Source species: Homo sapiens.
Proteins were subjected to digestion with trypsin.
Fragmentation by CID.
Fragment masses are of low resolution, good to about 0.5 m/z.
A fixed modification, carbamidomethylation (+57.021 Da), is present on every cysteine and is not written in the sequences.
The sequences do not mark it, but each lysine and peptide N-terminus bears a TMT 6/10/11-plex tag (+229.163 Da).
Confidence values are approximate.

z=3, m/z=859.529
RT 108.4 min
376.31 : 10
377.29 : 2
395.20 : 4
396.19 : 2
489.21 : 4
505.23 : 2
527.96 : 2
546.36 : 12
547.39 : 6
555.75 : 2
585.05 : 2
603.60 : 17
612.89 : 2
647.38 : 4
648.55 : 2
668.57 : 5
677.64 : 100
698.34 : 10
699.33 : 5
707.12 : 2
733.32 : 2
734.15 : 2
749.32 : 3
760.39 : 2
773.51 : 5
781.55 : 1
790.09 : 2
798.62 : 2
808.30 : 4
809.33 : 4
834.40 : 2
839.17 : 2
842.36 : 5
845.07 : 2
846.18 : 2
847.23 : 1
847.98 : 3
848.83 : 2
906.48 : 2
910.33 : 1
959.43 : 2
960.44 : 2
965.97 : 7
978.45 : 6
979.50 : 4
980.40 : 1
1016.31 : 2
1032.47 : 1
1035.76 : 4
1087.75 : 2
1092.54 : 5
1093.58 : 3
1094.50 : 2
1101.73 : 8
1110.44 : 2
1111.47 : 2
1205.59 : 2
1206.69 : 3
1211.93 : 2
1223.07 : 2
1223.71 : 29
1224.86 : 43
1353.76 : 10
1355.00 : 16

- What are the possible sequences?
  LELIPDVTIPPSIAQLTGLK, 0.99

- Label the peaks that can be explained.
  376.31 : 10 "y1"
377.29 : 2 "y1 iso1"
395.20 : 4 "n/a"
396.19 : 2 "n/a"
489.21 : 4 "y2"
505.23 : 2 "n/a"
527.96 : 2 "n/a"
546.36 : 12 "y3"
547.39 : 6 "y3 iso1"
555.75 : 2 "n/a"
585.05 : 2 "n/a"
603.60 : 17 "n/a"
612.89 : 2 "n/a"
647.38 : 4 "y4"
648.55 : 2 "y4 iso1"
668.57 : 5 "n/a"
677.64 : 100 "y11^2+"
698.34 : 10 "b4"
699.33 : 5 "b4 iso1"
707.12 : 2 "n/a"
733.32 : 2 "n/a"
734.15 : 2 "n/a"
749.32 : 3 "n/a"
760.39 : 2 "y5"
773.51 : 5 "n/a"
781.55 : 1 "n/a"
790.09 : 2 "n/a"
798.62 : 2 "n/a"
808.30 : 4 "n/a"
809.33 : 4 "n/a"
834.40 : 2 "n/a"
839.17 : 2 "n/a"
842.36 : 5 "n/a"
845.07 : 2 "b14^2+"
846.18 : 2 "n/a"
847.23 : 1 "n/a"
847.98 : 3 "n/a"
848.83 : 2 "n/a"
906.48 : 2 "n/a"
910.33 : 1 "n/a"
959.43 : 2 "n/a"
960.44 : 2 "n/a"
965.97 : 7 "n/a"
978.45 : 6 "n/a"
979.50 : 4 "n/a"
980.40 : 1 "n/a"
1016.31 : 2 "n/a"
1032.47 : 1 "n/a"
1035.76 : 4 "b18-18^2+"
1087.75 : 2 "n/a"
1092.54 : 5 "n/a"
1093.58 : 3 "n/a"
1094.50 : 2 "n/a"
1101.73 : 8 "n/a"
1110.44 : 2 "n/a"
1111.47 : 2 "n/a"
1205.59 : 2 "b9-18"
1206.69 : 3 "n/a"
1211.93 : 2 "n/a"
1223.07 : 2 "n/a"
1223.71 : 29 "b9"
1224.86 : 43 "n/a"
1353.76 : 10 "y11"
1355.00 : 16 "n/a"

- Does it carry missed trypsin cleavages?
  No, none.